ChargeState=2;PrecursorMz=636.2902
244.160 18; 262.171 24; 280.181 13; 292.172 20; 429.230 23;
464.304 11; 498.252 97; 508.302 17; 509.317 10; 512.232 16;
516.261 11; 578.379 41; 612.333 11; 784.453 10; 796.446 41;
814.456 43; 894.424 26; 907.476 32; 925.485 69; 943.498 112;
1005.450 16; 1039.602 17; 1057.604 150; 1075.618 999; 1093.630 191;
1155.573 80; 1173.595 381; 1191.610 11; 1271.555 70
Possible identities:
- R(+6.02)EHS(+79.97)PS(+79.97)K(+4.03)EK(+4.03)	0.90
Modifications: a heavy SILAC label on R1, phosphorylation on S4, phosphorylation on S6, a SILAC label on K7 and a SILAC label on K9
Theoretical neutral mass: 1270.5655 Da
Error: +0.3 ppm
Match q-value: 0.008
Precursor neutral mass: 1270.566 Da
Order not fixed by the main ion series: R1-E2, S4-K7, E8-K9
Fragment assignments: 280.181 [y2]; 292.172 [b2]; 429.230 [b3]; 262.171 [y2-H2O]; 578.379 [y5-H3PO4]; 498.252 [b4-H3PO4]; 894.424 [b7-H3PO4]; 512.232 [b8-H3PO4++]

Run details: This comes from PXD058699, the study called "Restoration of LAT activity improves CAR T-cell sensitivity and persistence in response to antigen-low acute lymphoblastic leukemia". Sample origin: Homo sapiens. Cleavage enzyme: trypsin. Spectrometer: Q Exactive HF-X. Fragment m/z values are singly charged equivalents where a charge could be assigned, and as recorded otherwise.